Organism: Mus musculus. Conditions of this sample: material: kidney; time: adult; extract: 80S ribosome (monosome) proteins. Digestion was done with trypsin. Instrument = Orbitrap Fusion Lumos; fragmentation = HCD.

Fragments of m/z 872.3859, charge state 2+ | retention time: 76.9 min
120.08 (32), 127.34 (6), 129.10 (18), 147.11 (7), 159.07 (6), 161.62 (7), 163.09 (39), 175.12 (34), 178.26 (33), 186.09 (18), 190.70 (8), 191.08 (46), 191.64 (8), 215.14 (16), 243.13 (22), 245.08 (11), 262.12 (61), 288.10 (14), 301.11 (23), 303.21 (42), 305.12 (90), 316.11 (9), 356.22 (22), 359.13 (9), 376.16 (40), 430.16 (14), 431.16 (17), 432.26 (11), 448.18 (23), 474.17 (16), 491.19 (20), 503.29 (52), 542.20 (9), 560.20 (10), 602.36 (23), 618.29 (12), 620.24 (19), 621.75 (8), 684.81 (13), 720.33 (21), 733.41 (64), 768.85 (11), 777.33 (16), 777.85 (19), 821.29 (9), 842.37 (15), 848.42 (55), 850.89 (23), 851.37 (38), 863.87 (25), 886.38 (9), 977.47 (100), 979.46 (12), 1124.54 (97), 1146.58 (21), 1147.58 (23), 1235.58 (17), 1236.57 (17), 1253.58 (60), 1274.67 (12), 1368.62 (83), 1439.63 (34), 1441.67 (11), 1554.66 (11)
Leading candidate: [Carbamyl]-FNADEFEDMVAEKR - 85%; alternatively other - 15%
Molecular formula: C74H110N20O27S | Error: +0.1 ppm | Intensity explained: 70% | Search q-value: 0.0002 | Observed mass: 1742.757 Da
Annotation: 120.08 -> F immonium; 163.09 -> a1; 175.12 -> y1; 186.09 -> int. NA; 191.08 -> b1; 245.08 -> int. DE; 288.10 -> b2-NH3; 301.11 -> int. NAD; 303.21 -> y2; 305.12 -> b2; 316.11 -> int. ADE; 359.13 -> b3-NH3; 376.16 -> b3; 430.16 -> int. NADE; 432.26 -> y3; 474.17 -> b4-NH3; 491.19 -> b4; 503.29 -> y4; 602.36 -> y5; 618.29 -> y10-H2O^2; 620.24 -> b5; 684.81 -> y11^2; 720.33 -> y12^2; 733.41 -> y6; 768.85 -> y13-NH3^2; 848.42 -> y7; 863.87 -> precursor-NH3^2; 977.47 -> y8; 1124.54 -> y9; 1235.58 -> y10-H2O; 1236.57 -> y10-NH3; 1253.58 -> y10; 1368.62 -> y11; 1439.63 -> y12